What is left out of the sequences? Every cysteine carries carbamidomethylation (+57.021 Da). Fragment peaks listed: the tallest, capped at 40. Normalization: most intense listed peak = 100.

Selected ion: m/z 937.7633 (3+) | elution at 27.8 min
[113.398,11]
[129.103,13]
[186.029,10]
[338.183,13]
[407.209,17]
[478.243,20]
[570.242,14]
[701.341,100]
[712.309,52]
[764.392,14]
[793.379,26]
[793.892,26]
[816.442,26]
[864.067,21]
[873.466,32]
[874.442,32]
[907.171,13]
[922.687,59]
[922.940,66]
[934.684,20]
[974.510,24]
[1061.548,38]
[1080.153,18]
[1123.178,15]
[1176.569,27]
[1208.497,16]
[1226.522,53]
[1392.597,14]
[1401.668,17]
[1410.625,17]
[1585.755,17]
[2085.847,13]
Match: SLHEMNPSDQSPSPQDSTGPQLATMR
Probability correct: 90%
PTMs: none
Formula: C114H183N35O44S2
Calculated monoisotopic mass: 2810.2600 Da
Explained intensity: 59%
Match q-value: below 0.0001
Protein: Rho guanine nucleotide exchange factor TIAM1 (TIAM1, Q13009)
Organism: Homo sapiens
Stretches of unproven order: S1-H3, E4-N6, P7-Q10, P12-S13, P14-Q15, P20-L22, T24-R26
Peak identities: 701.341 is y(13)++ | 1226.522 is b(11)+ | 712.309 is b(6)+ | 1061.548 is y(10)+ | 873.466 is y(8)+ | 1176.569 is y(11)+ | 793.379 is y(15)++ | 816.442 is y(7)+ | 974.510 is y(9)+ | 478.243 is y(4)+ | 1585.755 is y(15)+ | 1401.668 is y(13)+ | 407.209 is y(3)+ | 1208.497 is b(11)-H2O+ | 1392.597 is b(13)-H2O+ | 570.242 is b(10)++ | 338.183 is b(3)+

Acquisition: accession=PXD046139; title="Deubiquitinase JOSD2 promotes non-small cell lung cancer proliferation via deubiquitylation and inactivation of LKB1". Sample source (organism): Homo sapiens. Experimental condition: material: cell lysate affinity pull-down. Protease used: trypsin. Fragment spectra were generated by HCD and measured on Q Exactive Plus.